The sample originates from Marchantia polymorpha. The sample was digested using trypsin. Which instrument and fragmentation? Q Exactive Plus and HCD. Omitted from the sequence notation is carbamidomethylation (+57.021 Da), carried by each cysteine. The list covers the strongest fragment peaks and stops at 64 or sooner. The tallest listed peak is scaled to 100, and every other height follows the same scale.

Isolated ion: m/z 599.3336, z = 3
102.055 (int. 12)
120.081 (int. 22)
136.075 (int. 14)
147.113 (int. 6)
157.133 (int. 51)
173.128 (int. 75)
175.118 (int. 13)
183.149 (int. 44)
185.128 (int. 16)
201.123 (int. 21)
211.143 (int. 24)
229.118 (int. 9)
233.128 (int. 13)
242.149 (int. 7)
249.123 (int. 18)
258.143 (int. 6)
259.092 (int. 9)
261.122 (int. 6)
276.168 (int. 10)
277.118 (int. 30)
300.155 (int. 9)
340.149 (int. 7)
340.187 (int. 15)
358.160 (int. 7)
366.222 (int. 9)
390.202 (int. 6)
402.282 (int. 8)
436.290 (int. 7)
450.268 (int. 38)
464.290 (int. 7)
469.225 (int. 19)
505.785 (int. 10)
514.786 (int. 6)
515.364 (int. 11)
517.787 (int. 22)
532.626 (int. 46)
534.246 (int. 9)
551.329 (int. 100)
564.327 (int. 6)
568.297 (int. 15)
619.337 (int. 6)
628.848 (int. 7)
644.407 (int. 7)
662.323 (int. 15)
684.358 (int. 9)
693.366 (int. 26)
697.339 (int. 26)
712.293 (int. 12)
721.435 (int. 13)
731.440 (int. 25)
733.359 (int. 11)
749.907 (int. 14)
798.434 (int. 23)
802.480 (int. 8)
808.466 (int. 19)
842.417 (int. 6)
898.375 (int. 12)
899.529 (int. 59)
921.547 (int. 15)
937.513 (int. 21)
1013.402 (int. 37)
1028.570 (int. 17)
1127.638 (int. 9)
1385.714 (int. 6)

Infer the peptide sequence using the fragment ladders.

The 3+ precursor ion, m/z 599.3336, has neutral mass 1794.979 Da.

y series | from C-terminus | start H2O + H+ (19.018):
y1 175.118: +156.100 = R
y3 402.282: +227.164 = perhaps K + V (order unknown)
y4 515.364: +113.082 = L/I
y5 644.407: +129.043 = E
y6 731.440: +87.033 = S
y7 802.480: +71.040 = A
y8 899.529: +97.049 = P
y9 1028.570: +129.041 = E
y10 1127.638: +99.068 = V
y12 1385.714: +258.076 = possibly E + E
What is left from the last y ion to MH+: 410.27 = residues not identified by this step

Together the steps give [410.27 Da][258.076 Da]VEPASEL[227.164 Da]R, with each open stretch written as its mass. I and L are not distinguished.

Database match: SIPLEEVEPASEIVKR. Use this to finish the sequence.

- SIPL: calculated 410.253, observed 410.27
- EE: calculated 258.085, observed 258.076
- VK: calculated 227.163, observed 227.164
Calculated mass 1794.973 Da; observed 1794.979 Da.

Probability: 99%
Fragment assignments:
m/z 102.055: Imm-E
m/z 173.128: a2
m/z 175.118: y1
m/z 201.123: b2
m/z 340.149: internal-EEV-18
m/z 340.187: internal-PLE
m/z 358.160: internal-EEV
m/z 366.222: y6^2+
m/z 402.282: y3
m/z 450.268: y8^2+
m/z 469.225: internal-PLEE
m/z 505.785: y9-18^2+
m/z 514.786: y9^2+
m/z 515.364: y4
m/z 532.626: y14^3+
m/z 564.327: y10^2+
m/z 568.297: internal-PLEEV
m/z 628.848: y11^2+
m/z 644.407: y5
m/z 684.358: y12-18^2+
m/z 693.366: y12^2+
m/z 697.339: internal-PLEEVE
m/z 731.440: y6
m/z 749.907: y13^2+
m/z 798.434: y14^2+
m/z 802.480: y7
m/z 899.529: y8
m/z 1028.570: y9
m/z 1127.638: y10
m/z 1385.714: y12
Probable second peptide in the scan: AIDWCEEFK, 2+, precursor 599.27. Ions: y1 147.113, b2 185.128, b3 300.155, y5 712.293, y6 898.375, y7 1013.402